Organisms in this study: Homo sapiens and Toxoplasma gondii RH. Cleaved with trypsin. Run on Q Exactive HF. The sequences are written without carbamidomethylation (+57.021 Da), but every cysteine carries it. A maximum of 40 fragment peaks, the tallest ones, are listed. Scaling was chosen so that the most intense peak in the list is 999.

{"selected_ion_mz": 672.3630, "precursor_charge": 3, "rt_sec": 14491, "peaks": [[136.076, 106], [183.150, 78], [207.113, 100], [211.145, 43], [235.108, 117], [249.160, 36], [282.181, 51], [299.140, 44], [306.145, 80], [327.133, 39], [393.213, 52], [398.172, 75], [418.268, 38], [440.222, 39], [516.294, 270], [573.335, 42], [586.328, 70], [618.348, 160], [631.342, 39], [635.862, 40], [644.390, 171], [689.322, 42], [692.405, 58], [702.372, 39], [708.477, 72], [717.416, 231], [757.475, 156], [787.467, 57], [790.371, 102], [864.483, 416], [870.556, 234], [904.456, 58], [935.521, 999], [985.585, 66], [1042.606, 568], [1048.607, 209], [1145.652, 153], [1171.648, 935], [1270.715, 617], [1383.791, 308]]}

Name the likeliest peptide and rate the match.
{"YAAYYLVEGDLLKPFPR": "99%"}

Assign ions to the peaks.
136.076: imm. Y | 207.113: a_2 | 235.108: b_2 | 299.140: int(YY-CO) | 306.145: b_3 | 327.133: int(YY) | 398.172: int(AYY) | 440.222: int(YYL) | 516.294: y_4 | 586.328: y_10++ | 635.862: y_11++ | 644.390: y_5 | 692.405: y_12++ | 757.475: y_6 | 870.556: y_7 | 985.585: y_8 | 1042.606: y_9 | 1171.648: y_10 | 1270.715: y_11 | 1383.791: y_12